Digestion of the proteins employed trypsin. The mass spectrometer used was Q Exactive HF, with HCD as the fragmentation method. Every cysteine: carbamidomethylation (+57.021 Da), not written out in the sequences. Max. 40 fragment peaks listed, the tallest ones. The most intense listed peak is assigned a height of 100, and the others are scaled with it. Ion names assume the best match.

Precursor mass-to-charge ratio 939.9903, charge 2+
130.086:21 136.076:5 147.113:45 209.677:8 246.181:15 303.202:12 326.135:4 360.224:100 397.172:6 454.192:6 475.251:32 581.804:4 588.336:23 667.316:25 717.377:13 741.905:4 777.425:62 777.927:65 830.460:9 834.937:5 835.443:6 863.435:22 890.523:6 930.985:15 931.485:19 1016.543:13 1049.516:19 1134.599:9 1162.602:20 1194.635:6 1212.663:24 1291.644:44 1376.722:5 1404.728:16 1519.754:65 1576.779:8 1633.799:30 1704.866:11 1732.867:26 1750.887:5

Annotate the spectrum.
  130.086 y(1)-NH3
  147.113 y(1)
  246.181 y(2)
  303.202 y(3)
  326.135 b(3)
  360.224 y(4)
  397.172 b(4)
  454.192 b(5)
  475.251 y(5)
  581.804 b(11)²⁺
  588.336 y(6)
  667.316 b(7)
  717.377 y(7)
  741.905 y(14)²⁺
  777.425 y(15)²⁺
  777.927 y(15)²⁺ 13C
  830.460 y(8)
  834.937 y(16)²⁺
  835.443 a(9)
  863.435 b(9)
  930.985 precursor-H2O²⁺
  931.485 precursor-H2O²⁺ 13C
  1016.543 y(9)
  1049.516 b(10)
  1134.599 a(11)
  1162.602 b(11)
  1212.663 y(11)
  1291.644 b(12)
  1404.728 b(13)
  1519.754 b(14)
  1576.779 b(15)
  1633.799 b(16)
  1704.866 a(17)
  1732.867 b(17)

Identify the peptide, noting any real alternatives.
1. (pyro)-QVDAGGRPVWLEIDGGVK (prob. 99%)

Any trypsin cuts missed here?
Zero.

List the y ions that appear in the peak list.
y1, y2, y3, y4, y5, y6, y7, y8, y9, y11, y14, y15 and y16.